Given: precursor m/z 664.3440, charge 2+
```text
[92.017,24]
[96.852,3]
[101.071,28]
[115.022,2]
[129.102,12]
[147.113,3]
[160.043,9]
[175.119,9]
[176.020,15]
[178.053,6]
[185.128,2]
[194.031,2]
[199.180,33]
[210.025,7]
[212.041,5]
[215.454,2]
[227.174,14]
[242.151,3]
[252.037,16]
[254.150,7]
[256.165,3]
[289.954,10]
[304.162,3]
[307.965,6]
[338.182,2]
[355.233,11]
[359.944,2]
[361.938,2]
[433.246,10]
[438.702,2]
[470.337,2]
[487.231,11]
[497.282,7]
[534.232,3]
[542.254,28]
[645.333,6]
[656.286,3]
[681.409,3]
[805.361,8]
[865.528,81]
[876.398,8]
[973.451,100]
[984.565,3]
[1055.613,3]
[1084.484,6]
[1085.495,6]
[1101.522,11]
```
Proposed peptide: LIQPAC(cam)NNIER
Confidence: confident, 99%
Other contenders: nothing close
Elemental formula: C55H94N18O18S
Calculated mass: 1326.6714 Da
Precursor mass error: +1.5 ppm
Matched intensity: 53%
Bonds covered: 7 of 10
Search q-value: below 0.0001
Protein's organism: Pseudomonas aeruginosa
Interpreted peaks: y8 973.451, a2 199.180, y9-H2O++ 542.254, imm(Q) 101.071, b2 227.174, b3 355.233, y9 1101.522, y8++ 487.231, y1 175.119, y7 876.398, y6 805.361, y5 645.333, y9-NH3 isotope 1085.495, y9-NH3 1084.484, y2 304.162, internal IQ 242.151, y7++ 438.702

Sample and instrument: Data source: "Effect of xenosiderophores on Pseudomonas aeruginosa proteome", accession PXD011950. Sample origin: Pseudomonas aeruginosa PAO1. Sample details: strain: PAO1; material: cell lysate; medium: iron-starvation medium. Proteolysis: trypsin. Data acquired on Q Exactive.